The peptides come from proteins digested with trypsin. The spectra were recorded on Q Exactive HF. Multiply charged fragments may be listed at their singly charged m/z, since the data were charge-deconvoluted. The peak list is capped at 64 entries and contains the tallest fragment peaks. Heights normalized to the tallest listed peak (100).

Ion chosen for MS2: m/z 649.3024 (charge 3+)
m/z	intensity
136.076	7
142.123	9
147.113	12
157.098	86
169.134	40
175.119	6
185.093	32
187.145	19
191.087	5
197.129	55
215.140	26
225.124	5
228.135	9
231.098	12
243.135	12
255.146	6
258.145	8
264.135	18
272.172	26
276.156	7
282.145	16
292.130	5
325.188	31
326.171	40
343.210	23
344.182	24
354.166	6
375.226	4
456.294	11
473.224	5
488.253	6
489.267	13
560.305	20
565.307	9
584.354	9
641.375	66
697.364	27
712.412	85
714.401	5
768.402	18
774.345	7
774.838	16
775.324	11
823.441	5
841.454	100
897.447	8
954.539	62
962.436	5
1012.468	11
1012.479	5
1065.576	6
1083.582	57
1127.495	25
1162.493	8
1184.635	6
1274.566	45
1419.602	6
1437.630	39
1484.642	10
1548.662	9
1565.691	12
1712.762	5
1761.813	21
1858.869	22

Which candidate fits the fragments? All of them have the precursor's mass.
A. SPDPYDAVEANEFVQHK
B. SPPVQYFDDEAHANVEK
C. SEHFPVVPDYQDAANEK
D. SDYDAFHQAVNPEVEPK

SPPVQYFDDEAHANVEK, listed as B.

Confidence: firm
Ion assignments:
immonium Y: 136.076
y1: 147.113
a2: 157.098
b2: 185.093
y2-H2O: 258.145
b3-H2O: 264.135
y2: 276.156
b3: 282.145
internal PVQ: 325.188
y3: 375.226
internal PVQY: 488.253
y4: 489.267
y5: 560.305
y6: 697.364
y7: 768.402
y13-H2O 2+: 774.345
y13-NH3 2+: 774.838
y8: 897.447
y9: 1012.468
y10: 1127.495
y11: 1274.566
y12: 1437.630
y13-NH3: 1548.662
y13: 1565.691
y15: 1761.813
y16: 1858.869